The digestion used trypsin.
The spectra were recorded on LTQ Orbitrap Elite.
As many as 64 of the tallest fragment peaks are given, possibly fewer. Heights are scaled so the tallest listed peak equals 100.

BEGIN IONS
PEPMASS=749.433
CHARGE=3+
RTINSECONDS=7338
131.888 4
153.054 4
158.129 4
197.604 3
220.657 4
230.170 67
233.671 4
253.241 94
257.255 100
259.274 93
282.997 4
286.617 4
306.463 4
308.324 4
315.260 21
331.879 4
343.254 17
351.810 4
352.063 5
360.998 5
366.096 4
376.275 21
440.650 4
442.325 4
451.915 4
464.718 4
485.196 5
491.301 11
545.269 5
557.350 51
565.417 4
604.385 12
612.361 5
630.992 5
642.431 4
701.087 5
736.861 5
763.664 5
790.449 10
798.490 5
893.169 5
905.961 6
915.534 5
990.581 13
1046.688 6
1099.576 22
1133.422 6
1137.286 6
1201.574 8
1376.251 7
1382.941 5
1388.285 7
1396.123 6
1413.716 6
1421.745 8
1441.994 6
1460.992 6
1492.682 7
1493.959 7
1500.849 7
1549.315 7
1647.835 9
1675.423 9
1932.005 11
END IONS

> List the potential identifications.
[+229.1629]-IVDIQEGDK[+229.1629]ADIDK[+229.1629]
Est. probability: 99%

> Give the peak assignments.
{"230.170": "tag ion", "315.260": "a1", "343.254": "b1", "376.275": "y1", "442.325": "b2", "491.301": "y2", "557.350": "b3", "604.385": "y3", "790.449": "y5", "798.490": "b5", "1099.576": "b8"}